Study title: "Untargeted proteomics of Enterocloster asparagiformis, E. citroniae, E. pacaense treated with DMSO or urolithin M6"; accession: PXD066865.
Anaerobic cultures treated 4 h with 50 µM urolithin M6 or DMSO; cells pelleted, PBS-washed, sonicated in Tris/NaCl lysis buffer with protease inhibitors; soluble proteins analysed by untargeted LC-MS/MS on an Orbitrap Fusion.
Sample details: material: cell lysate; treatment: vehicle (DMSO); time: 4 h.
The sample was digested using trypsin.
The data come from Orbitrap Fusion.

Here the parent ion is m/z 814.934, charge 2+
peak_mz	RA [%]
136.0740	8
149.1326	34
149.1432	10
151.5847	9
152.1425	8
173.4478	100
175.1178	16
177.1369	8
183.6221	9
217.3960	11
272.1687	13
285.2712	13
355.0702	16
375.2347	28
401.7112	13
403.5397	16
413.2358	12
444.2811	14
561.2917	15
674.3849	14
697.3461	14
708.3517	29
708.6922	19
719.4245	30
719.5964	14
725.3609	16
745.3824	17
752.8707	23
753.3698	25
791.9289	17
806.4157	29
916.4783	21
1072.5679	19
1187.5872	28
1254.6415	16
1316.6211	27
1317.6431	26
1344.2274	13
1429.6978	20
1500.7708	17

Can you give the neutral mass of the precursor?
A neutral mass of 1627.853 Da follows from (m/z − 1.00728) × 2.

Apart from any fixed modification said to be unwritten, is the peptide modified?
Yes, record formylation on S5.

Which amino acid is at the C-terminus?
Arginine, i.e. R.

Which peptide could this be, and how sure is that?
1. KALES[Formyl]GVNQLADTVR | strong, 90%

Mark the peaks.
175.1178 y1 +R | 375.2347 y3 +TV | 561.2917 y5 +AD | 674.3849 y6 +L | 916.4783 y8 +NQ | 1072.5679 y10 +GV | 1187.5872 y11 +S[Formyl] | 1316.6211 y12 +E | 1429.6978 y13 +L | 1500.7708 y14 +A | 1254.6415 b12 | 806.4157 prec-17^2+

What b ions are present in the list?
b12.

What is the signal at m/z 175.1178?
Assignment for m/z 175.1178: y1, i.e. the last residue (R), charge 1+.

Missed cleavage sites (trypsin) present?
1 in total, after K1.

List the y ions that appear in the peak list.
y1, y3, y5, y6, y8, y10, y11, y12, y13 and y14.